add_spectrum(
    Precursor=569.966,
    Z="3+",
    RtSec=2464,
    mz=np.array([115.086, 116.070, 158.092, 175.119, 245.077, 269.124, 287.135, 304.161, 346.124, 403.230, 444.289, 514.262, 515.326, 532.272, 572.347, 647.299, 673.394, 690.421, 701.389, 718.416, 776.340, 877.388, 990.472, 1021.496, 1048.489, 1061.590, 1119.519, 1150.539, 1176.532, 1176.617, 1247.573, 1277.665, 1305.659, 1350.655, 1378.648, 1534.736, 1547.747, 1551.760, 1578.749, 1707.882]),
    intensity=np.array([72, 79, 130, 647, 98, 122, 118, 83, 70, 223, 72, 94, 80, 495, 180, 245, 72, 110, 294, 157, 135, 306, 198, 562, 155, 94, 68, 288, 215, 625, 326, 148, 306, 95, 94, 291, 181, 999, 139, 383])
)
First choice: (tmtpro)-RAGELTEDEVER
Est. probability: 0.99
Calculated mass: 1706.8760 Da | Share of listed intensity explained: 64% | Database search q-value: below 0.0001 | Residues the ladder does not order: none
Fragment matches: y1-NH3+ (158.092), y1+ (175.119), internal ED (245.077), y2-NH3+ (287.135), y2+ (304.161), internal TED (346.124), y3+ (403.230), y4-H2O+ (514.262), b2-NH3+ (515.326), y4+ (532.272), b3-NH3+ (572.347), y5+ (647.299), a4+ (690.421), b4-NH3+ (701.389), b4+ (718.416), y6+ (776.340), y7+ (877.388), y8+ (990.472), b7+ (1061.590), y9+ (1119.519), y10+ (1176.532), b8+ (1176.617), y11+ (1247.573), a9+ (1277.665), b9+ (1305.659), precursor+ (1707.882)

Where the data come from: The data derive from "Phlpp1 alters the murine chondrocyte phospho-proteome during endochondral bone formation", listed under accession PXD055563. Derived from Mus musculus. Sample conditions: material: chondrocytes; extract: total protein (unenriched); fraction: 05. The protease used was trypsin. Mass spectrometer used: Orbitrap Fusion Lumos.